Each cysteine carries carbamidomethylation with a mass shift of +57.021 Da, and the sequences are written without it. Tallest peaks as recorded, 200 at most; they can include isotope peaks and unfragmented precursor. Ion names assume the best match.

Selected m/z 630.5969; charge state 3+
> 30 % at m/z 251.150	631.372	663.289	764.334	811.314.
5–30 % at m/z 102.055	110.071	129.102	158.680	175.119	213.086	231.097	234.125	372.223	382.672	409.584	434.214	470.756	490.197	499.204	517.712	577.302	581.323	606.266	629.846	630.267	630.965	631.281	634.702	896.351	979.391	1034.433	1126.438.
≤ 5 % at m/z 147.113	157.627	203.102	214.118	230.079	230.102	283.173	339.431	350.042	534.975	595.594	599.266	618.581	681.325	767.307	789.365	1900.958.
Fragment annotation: 102.055 = imm E | 110.071 = imm H | 175.119 = y1 | 203.102 = internal-ET-CO | 213.086 = internal-ET-H2O | 230.079 = internal-GGD | 231.097 = internal-ET | 251.150 = b2 | 382.672 = y7++ | 434.214 = y3 | 490.197 = b9-H2O++ | 499.204 = b9++ | 606.266 = y5 | 663.289 = y6 | 764.334 = y7 | 767.307 = b7 | 811.314 = y15-H2O++ | 896.351 = b8 | 979.391 = b9-H2O | 1126.438 = b10
Ranked matches:
- LHPCGSDETETGGDCVR, confident
Modified residues: only the fixed ones
Calculated mass: 1888.7680 Da
Precursor mass error: +0.5 ppm
Share of listed intensity explained: 58%
Cleavages seen: 9 of 16
Protein: von Willebrand factor D and EGF domain-containing protein (VWDE, Q8N2E2)
Neutral mass: 1888.769 Da
Order taken from the database: L1-H2, P3-D7, G13-D14, C15-V16

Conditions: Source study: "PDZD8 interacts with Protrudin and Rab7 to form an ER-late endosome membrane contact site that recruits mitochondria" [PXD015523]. organism=Homo sapiens. DSP-crosslinked HCT116 lysates; antibody pull-down on protein G magnetic beads, on-column trypsin digestion, C18 StageTips; 50 cm PepMap column, 140 min gradient, Q Exactive Plus, data-dependent top-10 HCD; MaxQuant/Andromeda peak lists. Experimental condition: strain: HCT116; material: cells; treatment: DSP crosslinking; extract: immunoprecipitation, on-bead tryptic digest. The enzyme used for digestion was trypsin. Mass spectrometer used: Q Exactive Plus. Processing: isotope clusters collapsed and converted to charge 1; other peaks left as measured.